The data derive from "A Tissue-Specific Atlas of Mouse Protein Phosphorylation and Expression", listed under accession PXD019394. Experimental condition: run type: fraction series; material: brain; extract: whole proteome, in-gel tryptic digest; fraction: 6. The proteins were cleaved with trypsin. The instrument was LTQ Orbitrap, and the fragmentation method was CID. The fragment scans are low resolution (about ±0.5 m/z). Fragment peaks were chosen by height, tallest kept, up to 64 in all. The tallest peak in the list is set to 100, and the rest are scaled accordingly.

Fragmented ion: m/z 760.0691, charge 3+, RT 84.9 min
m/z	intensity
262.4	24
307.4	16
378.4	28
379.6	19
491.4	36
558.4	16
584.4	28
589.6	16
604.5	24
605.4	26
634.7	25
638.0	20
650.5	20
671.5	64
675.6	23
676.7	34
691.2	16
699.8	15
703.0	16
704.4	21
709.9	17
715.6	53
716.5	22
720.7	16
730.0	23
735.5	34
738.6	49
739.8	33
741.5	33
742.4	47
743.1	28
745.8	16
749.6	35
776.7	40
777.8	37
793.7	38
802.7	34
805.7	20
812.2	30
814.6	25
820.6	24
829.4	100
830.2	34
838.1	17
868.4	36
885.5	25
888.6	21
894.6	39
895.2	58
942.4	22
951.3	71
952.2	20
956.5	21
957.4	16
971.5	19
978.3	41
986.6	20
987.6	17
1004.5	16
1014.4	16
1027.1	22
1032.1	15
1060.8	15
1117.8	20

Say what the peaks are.
307.4 is y2 +C[+57.0215]K, 378.4 is y3 +A, 491.4 is y4 +L, 604.5 is y5 +L, 675.6 is y6 +A, 776.7 is y7 +T, 1004.5 is y9 +DI, 704.4 is y13 2+, 558.4 is b5, 671.5 is b6 +I, 1060.8 is b10, 638.0 is b12 2+ +IT, 802.7 is b15 2+ +DIT, 838.1 is b16 2+ +A, 894.6 is b17 2+ +L, 951.3 is b18 2+ +L, 956.5 is b9-NH3, 743.1 is b14-H2O 2+, 793.7 is b15-H2O 2+, 986.6 is b19 2+ or y9-H2O, 957.4 is b9-NH3 isotope

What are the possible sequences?
1. LESLDISNTSITDITALLAC[+57.0215]K (99%)

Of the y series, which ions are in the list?
y2, y3, y4, y5, y6, y7, y9 and y13.

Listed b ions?
b5, b6, b10, b12, b15, b16, b17 and b18.